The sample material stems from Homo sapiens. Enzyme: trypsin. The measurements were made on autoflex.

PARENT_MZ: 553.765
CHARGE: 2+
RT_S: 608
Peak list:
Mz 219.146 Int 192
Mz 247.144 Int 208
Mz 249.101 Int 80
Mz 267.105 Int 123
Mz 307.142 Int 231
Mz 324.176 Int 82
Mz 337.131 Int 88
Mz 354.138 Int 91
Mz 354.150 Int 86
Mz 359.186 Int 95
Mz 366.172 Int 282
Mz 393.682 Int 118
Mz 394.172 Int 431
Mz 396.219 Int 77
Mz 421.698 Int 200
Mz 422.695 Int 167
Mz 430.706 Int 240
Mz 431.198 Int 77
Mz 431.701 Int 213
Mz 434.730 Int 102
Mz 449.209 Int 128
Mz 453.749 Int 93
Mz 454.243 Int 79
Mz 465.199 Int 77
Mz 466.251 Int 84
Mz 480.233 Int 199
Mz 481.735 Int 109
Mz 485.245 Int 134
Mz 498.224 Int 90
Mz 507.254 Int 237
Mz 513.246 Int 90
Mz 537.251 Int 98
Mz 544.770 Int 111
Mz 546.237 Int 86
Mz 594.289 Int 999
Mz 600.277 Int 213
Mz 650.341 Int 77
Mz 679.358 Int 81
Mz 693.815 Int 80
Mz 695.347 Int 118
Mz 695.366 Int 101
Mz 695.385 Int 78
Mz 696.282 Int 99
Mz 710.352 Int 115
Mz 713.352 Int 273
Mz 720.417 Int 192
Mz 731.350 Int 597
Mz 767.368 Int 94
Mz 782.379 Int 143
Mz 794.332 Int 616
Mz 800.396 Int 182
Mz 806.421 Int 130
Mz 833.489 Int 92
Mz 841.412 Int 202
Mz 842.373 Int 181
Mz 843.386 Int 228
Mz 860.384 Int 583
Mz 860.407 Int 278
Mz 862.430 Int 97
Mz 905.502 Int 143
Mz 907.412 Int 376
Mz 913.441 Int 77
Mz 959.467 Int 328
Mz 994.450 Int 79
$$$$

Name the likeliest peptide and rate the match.
FVEHSISC(cam)K
Probability: 99%
Runners-up: nothing close

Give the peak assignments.
307.142 y2 | 394.172 y3 | 507.254 y4 | 594.289 y5 | 731.350 y6 | 366.172 y6++ | 860.384 y7 | 430.706 y7++ | 959.467 y8 | 480.233 y8++ | 247.144 b2 | 513.246 b4 | 600.277 b5 | 713.352 b6 | 800.396 b7 | 842.373 y7-H2O | 421.698 y7-H2O++ | 695.347 b6-H2O | 782.379 b7-H2O | 219.146 a2 | 485.245 a4 | 544.770 parent-H2O++ | 267.105 internal EH | 354.138 internal EHS

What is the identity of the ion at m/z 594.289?
The m/z 594.289 peak is y5, meaning the last 5 residues (SISCK), charge 1+.

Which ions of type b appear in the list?
b2, b4, b5, b6 and b7.